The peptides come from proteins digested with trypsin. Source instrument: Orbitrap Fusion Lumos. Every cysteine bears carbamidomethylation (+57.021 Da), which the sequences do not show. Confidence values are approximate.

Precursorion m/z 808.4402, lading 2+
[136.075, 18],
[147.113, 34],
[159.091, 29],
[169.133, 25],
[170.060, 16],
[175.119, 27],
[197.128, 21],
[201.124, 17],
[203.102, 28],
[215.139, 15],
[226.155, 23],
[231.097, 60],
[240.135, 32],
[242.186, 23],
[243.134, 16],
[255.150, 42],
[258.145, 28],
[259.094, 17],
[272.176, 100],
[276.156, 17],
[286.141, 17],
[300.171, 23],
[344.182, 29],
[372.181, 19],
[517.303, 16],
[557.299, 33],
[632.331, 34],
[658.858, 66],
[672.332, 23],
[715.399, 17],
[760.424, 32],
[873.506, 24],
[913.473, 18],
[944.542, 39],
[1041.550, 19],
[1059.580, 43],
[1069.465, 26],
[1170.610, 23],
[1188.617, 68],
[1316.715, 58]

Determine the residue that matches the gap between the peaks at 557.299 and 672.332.
That is a gap of 115.033, so it matches aspartate (D) (residue mass 115.027).

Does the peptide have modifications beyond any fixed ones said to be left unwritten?
No reportable modification.

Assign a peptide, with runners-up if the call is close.
WLKEDALKDQIEK (firm)

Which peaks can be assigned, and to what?
147.113 = y1 | 159.091 = imm(W) | 215.139 = internal IE-CO | 242.186 = internal LK | 243.134 = internal IE | 258.145 = y2-H2O | 272.176 = a2 | 276.156 = y2 | 300.171 = b2 | 517.303 = y4 | 557.299 = b4 | 632.331 = y5 | 658.858 = y11++ | 672.332 = b5 | 715.399 = y12++ | 760.424 = y6 | 873.506 = y7 | 944.542 = y8 | 1041.550 = y9-H2O | 1059.580 = y9 | 1170.610 = y10-H2O | 1188.617 = y10 | 1316.715 = y11

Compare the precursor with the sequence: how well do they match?
+2.6 ppm, based on a calculated m/z of 808.4381.